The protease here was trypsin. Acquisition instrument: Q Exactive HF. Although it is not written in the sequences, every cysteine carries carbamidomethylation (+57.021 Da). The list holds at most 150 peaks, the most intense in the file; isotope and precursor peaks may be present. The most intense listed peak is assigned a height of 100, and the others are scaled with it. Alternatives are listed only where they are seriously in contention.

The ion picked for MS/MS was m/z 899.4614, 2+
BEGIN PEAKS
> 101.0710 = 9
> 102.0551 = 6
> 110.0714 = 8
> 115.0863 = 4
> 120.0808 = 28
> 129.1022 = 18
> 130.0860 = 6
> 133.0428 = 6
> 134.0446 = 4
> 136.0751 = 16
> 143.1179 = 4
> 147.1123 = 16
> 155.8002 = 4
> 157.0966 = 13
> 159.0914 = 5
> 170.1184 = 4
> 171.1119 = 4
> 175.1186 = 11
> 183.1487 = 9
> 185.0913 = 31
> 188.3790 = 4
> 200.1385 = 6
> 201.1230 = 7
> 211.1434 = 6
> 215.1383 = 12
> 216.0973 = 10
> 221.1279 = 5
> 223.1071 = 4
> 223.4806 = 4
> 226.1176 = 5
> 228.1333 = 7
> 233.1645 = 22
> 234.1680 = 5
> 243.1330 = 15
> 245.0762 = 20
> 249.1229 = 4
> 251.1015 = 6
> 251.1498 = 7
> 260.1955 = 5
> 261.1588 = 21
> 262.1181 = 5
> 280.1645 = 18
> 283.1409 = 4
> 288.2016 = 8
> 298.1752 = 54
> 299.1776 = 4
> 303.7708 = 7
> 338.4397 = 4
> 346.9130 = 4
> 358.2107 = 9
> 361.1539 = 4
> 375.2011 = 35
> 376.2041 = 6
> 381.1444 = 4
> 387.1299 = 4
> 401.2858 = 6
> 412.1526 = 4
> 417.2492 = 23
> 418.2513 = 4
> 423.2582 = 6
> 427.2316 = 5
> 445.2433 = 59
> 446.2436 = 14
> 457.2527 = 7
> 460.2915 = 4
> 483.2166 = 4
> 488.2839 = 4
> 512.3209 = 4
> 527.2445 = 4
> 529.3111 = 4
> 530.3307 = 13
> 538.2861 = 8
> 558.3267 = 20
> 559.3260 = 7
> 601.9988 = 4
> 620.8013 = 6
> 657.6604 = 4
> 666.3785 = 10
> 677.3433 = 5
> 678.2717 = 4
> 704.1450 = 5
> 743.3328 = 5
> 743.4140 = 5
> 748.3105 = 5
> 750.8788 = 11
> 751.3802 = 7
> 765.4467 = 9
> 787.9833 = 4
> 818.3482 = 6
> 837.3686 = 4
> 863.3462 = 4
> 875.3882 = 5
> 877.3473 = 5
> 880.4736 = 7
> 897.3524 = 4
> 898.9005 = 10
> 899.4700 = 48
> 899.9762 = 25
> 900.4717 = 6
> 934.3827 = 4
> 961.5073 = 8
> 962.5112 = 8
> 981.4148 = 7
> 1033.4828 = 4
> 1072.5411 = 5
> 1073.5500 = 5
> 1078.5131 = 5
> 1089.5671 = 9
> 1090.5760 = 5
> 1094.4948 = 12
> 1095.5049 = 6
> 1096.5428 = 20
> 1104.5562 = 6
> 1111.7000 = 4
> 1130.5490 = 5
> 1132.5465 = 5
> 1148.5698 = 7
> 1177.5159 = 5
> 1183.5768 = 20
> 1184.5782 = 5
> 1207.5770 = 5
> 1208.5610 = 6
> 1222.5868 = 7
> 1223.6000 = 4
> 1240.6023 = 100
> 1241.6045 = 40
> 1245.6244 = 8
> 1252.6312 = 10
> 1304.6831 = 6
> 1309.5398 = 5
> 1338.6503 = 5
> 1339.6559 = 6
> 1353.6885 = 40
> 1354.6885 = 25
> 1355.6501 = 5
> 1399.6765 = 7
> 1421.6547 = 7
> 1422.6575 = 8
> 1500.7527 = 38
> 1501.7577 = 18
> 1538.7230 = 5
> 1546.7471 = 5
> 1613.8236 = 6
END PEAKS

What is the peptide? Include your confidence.
SPIFIGSSEDVKDYLK (good)

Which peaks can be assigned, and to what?
1240.6023 -> y11 | 445.2433 -> b4 | 298.1752 -> b3 | 1241.6045 -> y11 iso1 | 1353.6885 -> y12 | 1500.7527 -> y13 | 185.0913 -> b2 | 120.0808 -> Imm-F | 1354.6885 -> y12 iso1 | 417.2492 -> a4 | 233.1645 -> int IF-CO | 261.1588 -> int IF | 1183.5768 -> y10 | 1096.5428 -> y9 | 558.3267 -> b5 | 245.0762 -> int ED | 1501.7577 -> y13 iso1 | 280.1645 -> b3-H2O | 129.1022 -> y1-H2O | 147.1123 -> y1 | 136.0751 -> Imm-Y | 446.2436 -> b4 iso1 | 157.0966 -> a2 | 530.3307 -> a5 | 750.8788 -> y13^2 | 666.3785 -> y5 | 765.4467 -> y6 | 358.2107 -> int PIF | 183.1487 -> int PI-CO | 538.2861 -> y4 | 880.4736 -> y7 | 1222.5868 -> y11-H2O | 751.3802 -> y13^2 iso1 | 559.3260 -> b5 iso1 | 1613.8236 -> y14 | 211.1434 -> int PI | 130.0860 -> y1-NH3 | 102.0551 -> Imm-E | 423.2582 -> y3 | 620.8013 -> y11^2 | 1104.5562 -> a11 | 234.1680 -> int IF-CO iso1 | 1132.5465 -> b11 | 1538.7230 -> b14 | 677.3433 -> y12^2 | 427.2316 -> b4-H2O | 260.1955 -> y2 | 1184.5782 -> y10 iso1 | 1033.4828 -> b10 | 1223.6000 -> y11-H2O iso1 | 171.1119 -> int IG | 299.1776 -> b3 iso1 | 143.1179 -> int IG-CO | 418.2513 -> a4 iso1

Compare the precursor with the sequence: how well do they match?
m/z calculated: 899.4671. Resulting error: -6.3 ppm.

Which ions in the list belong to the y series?
y1, y2, y3, y4, y5, y6, y7, y9, y10, y11, y12, y13 and y14.

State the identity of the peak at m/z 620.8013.
At m/z 620.8013 the ion is y11^2, which denotes the last 11 residues (GSSEDVKDYLK), charge 2+.